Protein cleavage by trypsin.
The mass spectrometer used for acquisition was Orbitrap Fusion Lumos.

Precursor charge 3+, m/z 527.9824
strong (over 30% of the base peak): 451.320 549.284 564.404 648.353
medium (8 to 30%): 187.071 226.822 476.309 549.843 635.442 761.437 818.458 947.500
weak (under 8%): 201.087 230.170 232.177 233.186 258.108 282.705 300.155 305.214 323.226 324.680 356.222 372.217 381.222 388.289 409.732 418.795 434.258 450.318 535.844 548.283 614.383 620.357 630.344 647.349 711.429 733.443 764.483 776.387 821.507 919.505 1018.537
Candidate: (+304.21)-EDVLGEALK(+304.21) (0.99)
Modifications: a TMTpro tag on the N-terminus and a TMTpro tag on K9
Monoisotopic mass: 1580.9271 Da
Precursor error: -1.1 ppm
Share of listed intensity explained: 84%
Bond coverage: 8 of 8
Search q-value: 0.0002
Measured neutral mass: 1580.925 Da
Order not shown by the fragments: none
Peak annotations: 187.07 is internal-GE | 201.09 is internal-EA | 258.11 is internal-GEA | 282.71 is y2(2+) | 300.16 is internal-LGE | 305.21 is cleaved tag | 434.26 is b1 | 451.32 is y1 | 549.28 is b2 | 564.40 is y2 | 620.36 is a3 | 630.34 is b3-H2O | 635.44 is y3 | 648.35 is b3 | 733.44 is a4 | 761.44 is b4 | 764.48 is y4 | 818.46 is b5 | 821.51 is y5 | 919.51 is a6 | 947.50 is b6 | 1018.54 is b7